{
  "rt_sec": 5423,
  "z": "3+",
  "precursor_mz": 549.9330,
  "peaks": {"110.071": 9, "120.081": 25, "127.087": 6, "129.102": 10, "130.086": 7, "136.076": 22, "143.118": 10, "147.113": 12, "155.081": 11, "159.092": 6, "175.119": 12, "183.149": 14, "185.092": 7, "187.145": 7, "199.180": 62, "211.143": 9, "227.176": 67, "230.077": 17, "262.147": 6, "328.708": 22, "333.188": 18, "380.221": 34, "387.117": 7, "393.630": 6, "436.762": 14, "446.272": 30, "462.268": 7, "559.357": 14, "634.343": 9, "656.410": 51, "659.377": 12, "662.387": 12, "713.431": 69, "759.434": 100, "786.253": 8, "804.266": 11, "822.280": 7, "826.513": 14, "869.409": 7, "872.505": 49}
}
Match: NDSPC[Methylthio]GTTIGPILASR
How sure: 99%
Formula: C67H114N20O24S2; Precursor mass error: +0.9 ppm; Explained intensity: 32%; Backbone bonds with an ion: 8 of 15; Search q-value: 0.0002; Species: Rattus norvegicus; Precursor neutral mass: 1646.777 Da; Order not shown by the fragments: N1-D2, S3-T8, A14-S15
Annotated peaks:
ion	m/z
y7	713.431
y6	656.410
y4	446.272
y6++	328.708
y3	333.188
b2	230.077
y5	559.357
y8	826.513
y1	175.119
b8-H2O	804.266
b8	822.280

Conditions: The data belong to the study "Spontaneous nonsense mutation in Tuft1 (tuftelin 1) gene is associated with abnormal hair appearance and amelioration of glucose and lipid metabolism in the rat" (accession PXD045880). Taxon: Rattus norvegicus. The digest was prepared with trypsin. Note that the data were acquired on Orbitrap Exploris 480 with HCD fragmentation.